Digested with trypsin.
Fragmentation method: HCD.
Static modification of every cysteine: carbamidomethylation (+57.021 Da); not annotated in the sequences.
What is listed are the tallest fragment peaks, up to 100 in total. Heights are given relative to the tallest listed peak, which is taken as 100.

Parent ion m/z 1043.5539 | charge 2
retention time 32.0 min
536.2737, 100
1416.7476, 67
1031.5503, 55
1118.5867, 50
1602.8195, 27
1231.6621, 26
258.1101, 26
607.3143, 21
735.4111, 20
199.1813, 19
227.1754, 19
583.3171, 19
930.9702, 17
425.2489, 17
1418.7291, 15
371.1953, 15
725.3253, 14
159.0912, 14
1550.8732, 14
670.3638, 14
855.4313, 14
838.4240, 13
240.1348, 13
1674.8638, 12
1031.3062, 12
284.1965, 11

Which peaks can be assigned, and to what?
imm W at 159.0912 | a2 at 199.1813 | b2 at 227.1754 | GEA internal at 258.1101 | b3 at 284.1965 | IGEA internal at 371.1953 | PAQK internal at 425.2489 | y4 at 536.2737 | y5 at 607.3143 | b6 at 670.3638 | y6 at 735.4111 | b8-NH3 at 838.4240 | b8 at 855.4313 | y9 at 1031.5503 | y10 at 1118.5867 | y11 at 1231.6621 | y13 at 1416.7476 | y14 at 1602.8195

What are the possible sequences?
  LIGEAWGQLSPAQKAPYEK [0.99]

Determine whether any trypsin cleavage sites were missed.
1 in total, after K14.